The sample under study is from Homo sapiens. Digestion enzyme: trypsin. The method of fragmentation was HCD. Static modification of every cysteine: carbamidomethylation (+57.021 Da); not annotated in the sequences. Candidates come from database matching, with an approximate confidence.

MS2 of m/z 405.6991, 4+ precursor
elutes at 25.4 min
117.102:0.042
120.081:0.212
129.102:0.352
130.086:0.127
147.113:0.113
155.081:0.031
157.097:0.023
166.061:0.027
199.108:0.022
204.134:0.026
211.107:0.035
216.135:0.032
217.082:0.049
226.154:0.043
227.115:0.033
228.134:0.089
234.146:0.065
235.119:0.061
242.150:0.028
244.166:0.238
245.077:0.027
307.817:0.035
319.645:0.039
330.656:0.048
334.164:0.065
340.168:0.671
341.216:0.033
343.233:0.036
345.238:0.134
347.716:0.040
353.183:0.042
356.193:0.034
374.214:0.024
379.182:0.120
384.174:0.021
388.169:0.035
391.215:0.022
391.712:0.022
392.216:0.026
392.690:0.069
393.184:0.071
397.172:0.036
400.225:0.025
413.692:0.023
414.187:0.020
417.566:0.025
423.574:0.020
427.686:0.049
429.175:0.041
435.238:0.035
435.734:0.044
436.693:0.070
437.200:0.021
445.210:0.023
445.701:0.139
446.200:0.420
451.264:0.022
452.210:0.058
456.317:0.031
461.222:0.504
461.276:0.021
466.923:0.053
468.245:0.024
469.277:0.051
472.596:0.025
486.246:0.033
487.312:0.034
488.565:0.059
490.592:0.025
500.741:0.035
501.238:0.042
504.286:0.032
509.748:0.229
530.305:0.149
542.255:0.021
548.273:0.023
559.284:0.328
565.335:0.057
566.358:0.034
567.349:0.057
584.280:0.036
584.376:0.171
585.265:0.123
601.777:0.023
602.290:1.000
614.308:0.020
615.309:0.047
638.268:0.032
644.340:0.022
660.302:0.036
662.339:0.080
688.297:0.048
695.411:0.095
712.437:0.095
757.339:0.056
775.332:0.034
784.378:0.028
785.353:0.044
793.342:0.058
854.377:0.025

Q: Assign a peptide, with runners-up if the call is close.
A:
1. (+43.01)-LSRSDPHRCSFSK 0.99

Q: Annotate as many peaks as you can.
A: Imm-F 120.081, a1 129.102, y1-NH3 130.086, y1 147.113, b1 157.097, a2 216.135, y2 234.146, PH internal 235.119, y7³⁺ 307.817, y8³⁺ 340.168, y6²⁺ 392.690, SRSD internal 446.200, y7²⁺ 461.222, y4 468.245, y12³⁺ 488.565, y8-H2O²⁺ 500.741, y8-NH3²⁺ 501.238, y8²⁺ 509.748, b5-H2O 584.280, b5-NH3 585.265, y10-H2O²⁺ 601.777, b5 602.290, y6 784.378, PHRCSF internal 785.353

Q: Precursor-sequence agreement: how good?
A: m/z calculated: 405.6981. Resulting error: +2.4 ppm.

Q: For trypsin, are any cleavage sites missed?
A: 2: after R3 and R8.

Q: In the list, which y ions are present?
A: y1, y2, y4, y6, y7, y8 and y12.